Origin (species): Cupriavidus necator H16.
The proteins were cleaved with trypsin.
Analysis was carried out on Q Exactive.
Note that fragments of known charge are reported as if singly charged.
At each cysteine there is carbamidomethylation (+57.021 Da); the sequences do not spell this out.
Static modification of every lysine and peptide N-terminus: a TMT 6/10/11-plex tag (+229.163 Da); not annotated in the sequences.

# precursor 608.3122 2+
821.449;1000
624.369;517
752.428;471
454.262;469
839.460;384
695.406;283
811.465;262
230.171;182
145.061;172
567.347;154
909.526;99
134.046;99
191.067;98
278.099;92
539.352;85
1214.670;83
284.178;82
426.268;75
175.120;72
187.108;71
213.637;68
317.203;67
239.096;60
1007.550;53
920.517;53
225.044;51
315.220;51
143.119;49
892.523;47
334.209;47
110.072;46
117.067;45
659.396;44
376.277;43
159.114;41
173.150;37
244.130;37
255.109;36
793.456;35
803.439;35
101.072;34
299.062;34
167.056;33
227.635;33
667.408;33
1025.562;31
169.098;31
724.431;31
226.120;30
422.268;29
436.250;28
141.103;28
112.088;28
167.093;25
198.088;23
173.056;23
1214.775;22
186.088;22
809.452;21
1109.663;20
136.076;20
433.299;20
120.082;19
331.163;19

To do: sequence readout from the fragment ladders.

For precursor m/z 608.3122 and charge 2+: neutral mass 1214.610 Da.

y ions: C-terminus first, starting mass water plus a proton (19.018):
y1 134.046: +115.028 = D
y2 191.067: +57.021 = G
y3 278.099: +87.032 = S
How far from the last y ion to MH+? 937.52 = an unassigned stretch

b series | from N-terminus | start H+ (1.007):
b1 317.203: +316.196 = S with the terminal +229.16
b2 454.262: +137.059 = H
b3 567.347: +113.085 = L/I
b4 624.369: +57.022 = G
b5 695.406: +71.037 = A
b6 752.428: +57.022 = G
b7 839.460: +87.032 = S
b9 1025.562: +186.102 = possibly S + V
Final b -> MH+ less water: 172.04 = possibly D + G

Given the precursor mass, the b ion at 839.460 and the y ion at 278.099 break bonds that are 99.07 apart: V

The sequence assigned to this spectrum is SHIGAGSVSGD, and its computed mass is 1214.609 Da. Caveat: nothing in these steps tells L from I.

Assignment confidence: secure
Explained peaks: 821.449 b7-H2O | 624.369 b4 | 752.428 b6 | 454.262 b2 | 839.460 b7 | 695.406 b5 | 811.465 a7 | 230.171 whole tag | 145.061 int GS | 567.347 b3 | 134.046 y1 | 191.067 y2 | 278.099 y3 | 539.352 a3 | 426.268 a2 | 187.108 int SV | 317.203 b1 | 1007.550 b9-H2O | 920.517 b8-H2O | 110.072 imm(H) | 117.067 int GS-CO | 159.114 int SV-CO | 244.130 int GSV | 667.408 a5 | 1025.562 b9 | 169.098 int SV-H2O | 724.431 a6 | 226.120 int GSV-H2O | 436.250 b2-H2O | 173.056 y2-H2O | 186.088 int GAG | 331.163 int GSVS